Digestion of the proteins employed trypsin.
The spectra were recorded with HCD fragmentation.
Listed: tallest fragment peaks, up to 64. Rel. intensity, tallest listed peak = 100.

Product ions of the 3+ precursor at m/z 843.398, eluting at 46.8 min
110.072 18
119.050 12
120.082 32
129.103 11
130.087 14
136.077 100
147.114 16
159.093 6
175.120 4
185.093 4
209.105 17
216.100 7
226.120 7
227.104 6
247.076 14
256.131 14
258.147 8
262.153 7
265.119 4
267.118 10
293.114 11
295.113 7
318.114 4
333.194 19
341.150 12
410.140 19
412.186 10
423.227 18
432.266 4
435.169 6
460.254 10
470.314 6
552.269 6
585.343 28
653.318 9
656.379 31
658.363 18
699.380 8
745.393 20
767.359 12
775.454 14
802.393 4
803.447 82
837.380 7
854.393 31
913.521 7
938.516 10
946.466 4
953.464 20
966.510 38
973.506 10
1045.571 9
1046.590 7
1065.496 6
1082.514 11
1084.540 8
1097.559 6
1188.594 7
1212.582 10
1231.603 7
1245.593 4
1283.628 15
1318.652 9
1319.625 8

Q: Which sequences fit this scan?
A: RVTIDAFYMDAYEVSNTEFEK
Reliability: 0.99

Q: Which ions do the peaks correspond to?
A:
- 136.08: Imm-Y
- 803.45: b7
- 966.51: b8
- 120.08: Imm-F
- 854.39: y7
- 656.38: b6
- 585.34: b5
- 953.46: y8
- 410.14: internal YMD
- 423.23: y3
- 147.11: y1
- 1283.63: b11
- 130.09: y1-NH3
- 775.45: a7
- 247.08: internal MD
- 767.36: y6
- 1082.51: y9
- 293.11: internal YE
- 129.10: y1-H2O
- 1212.58: b10
- 938.52: a8
- 267.12: internal YM-CO
- 653.32: y5
- 258.15: y2-H2O
- 295.11: internal YM
- 216.10: internal NT
- 470.31: b4
- 552.27: y4
- 1097.56: b9
- 265.12: internal YE-CO
- 318.11: internal MDA

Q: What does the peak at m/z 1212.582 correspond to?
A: The identity of the m/z 1212.582 peak is b10: the first 10 residues (RVTIDAFYMD), charge 1+.